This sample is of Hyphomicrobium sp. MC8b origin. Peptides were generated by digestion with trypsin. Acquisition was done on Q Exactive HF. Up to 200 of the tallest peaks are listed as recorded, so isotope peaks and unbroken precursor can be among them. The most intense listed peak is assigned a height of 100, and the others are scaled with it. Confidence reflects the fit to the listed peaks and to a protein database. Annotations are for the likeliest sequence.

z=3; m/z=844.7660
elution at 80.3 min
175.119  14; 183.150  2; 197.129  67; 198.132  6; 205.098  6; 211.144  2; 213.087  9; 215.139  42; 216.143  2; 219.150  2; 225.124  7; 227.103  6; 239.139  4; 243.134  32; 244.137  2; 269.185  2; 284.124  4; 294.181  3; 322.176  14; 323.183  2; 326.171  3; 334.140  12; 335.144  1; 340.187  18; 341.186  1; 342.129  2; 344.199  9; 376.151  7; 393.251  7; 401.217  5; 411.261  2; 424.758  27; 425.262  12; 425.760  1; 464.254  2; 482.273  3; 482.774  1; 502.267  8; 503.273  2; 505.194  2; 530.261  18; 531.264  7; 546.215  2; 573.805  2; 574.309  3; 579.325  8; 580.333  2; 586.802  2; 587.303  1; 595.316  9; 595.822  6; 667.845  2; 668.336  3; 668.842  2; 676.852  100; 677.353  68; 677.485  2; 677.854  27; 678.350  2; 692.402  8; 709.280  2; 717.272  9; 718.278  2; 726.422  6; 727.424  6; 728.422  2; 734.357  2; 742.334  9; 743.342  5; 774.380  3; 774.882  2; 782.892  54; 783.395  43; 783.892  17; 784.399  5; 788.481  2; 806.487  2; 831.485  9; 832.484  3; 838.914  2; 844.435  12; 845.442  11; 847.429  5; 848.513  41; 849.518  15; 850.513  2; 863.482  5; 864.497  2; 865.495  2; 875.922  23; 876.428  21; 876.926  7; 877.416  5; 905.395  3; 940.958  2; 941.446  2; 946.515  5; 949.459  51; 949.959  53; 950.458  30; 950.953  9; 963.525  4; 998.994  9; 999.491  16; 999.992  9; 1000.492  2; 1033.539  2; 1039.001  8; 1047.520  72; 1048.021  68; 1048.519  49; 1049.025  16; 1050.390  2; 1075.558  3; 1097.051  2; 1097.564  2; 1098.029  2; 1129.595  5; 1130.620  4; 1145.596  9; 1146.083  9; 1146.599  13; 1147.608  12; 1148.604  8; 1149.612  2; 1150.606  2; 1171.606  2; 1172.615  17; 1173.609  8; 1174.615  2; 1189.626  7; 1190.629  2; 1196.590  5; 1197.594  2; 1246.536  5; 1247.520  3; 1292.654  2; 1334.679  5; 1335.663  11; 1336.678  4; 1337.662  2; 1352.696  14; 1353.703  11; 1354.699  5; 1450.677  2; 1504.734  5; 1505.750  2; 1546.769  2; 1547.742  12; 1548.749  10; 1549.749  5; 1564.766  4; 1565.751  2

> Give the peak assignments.
175.119 y1+, 183.150 int LP-CO, 197.129 int PV, 198.132 int PV iso1, 205.098 int FG, 211.144 int LP, 213.087 int PD, 215.139 a2+, 216.143 a2+ iso1, 225.124 b2-H2O+, 227.103 int EP, 243.134 b2+, 244.137 b2+ iso1, 284.124 int GEP, 294.181 int PVP, 322.176 b3-H2O+, 323.183 b3-H2O+ iso1, 334.140 int FGE, 335.144 int FGE iso1, 340.187 b3+, 342.129 int EPD, 344.199 int PVF, 376.151 int PDY, 393.251 int PVPV, 401.217 int PVFG, 424.758 y6++, 425.262 y6++ iso1, 425.760 y6++ iso2, 482.273 y7++, 482.774 y7++ iso1, 505.194 int EPDY, 530.261 int PVFGE, 531.264 int PVFGE iso1, 579.325 y4+, 580.333 y4+ iso1, 586.802 y9-NH3++, 587.303 y9-NH3++ iso1, 595.316 y9++, 595.822 y9++ iso1, 667.845 y10-H2O++, 668.336 y10-NH3++, 668.842 y10-NH3++ iso1, 676.852 y10++, 677.353 y10++ iso1, 677.854 y10++ iso2, 678.350 y10++ iso3, 717.272 int PDYPED, 718.278 int PDYPED iso1, 734.357 y11++, 774.380 y12-NH3++, 774.882 y12-NH3++ iso1, 782.892 y12++, 783.395 y12++ iso1, 783.892 y12++ iso2, 784.399 y12++ iso3, 831.485 y6-NH3+, 832.484 y6-NH3+ iso1, 848.513 y6+, 849.518 y6+ iso1, 875.922 y14++, 876.428 y14++ iso1, 876.926 y14++ iso2, 946.515 y7-NH3+, 949.459 y15++, 949.959 y15++ iso1, 950.458 y15++ iso2, 950.953 y15++ iso3, 998.994 y16++, 999.491 y16++ iso1, 999.992 y16++ iso2, 1000.492 y16++ iso3, 1039.001 y17-NH3++, 1047.520 y17++, 1048.021 y17++ iso1, 1048.519 y17++ iso2, 1049.025 y17++ iso3, 1075.558 y8-NH3+, 1097.051 y18++, 1172.615 y9-NH3+, 1173.609 y9-NH3+ iso1, 1174.615 y9-NH3+ iso2, 1189.626 y9+, 1190.629 y9+ iso1, 1334.679 y10-H2O+, 1335.663 y10-NH3+, 1336.678 y10-NH3+ iso1, 1352.696 y10+, 1353.703 y10+ iso1, 1354.699 y10+ iso2, 1546.769 y12-H2O+, 1547.742 y12-NH3+, 1548.749 y12-NH3+ iso1, 1549.749 y12-NH3+ iso2, 1564.766 y12+

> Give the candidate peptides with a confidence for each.
ELPVPVFGEPDYPEDLRLQYR
Confidence in the match: 99%
Runners-up: none

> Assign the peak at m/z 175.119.
That peak, m/z 175.119, is y1+: the last residue (R), charge 1+.

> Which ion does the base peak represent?
The signal at m/z 676.852 corresponds to y10++, namely the last 10 residues (YPEDLRLQYR), charge 2+.

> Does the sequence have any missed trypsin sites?
n = 1; after R17.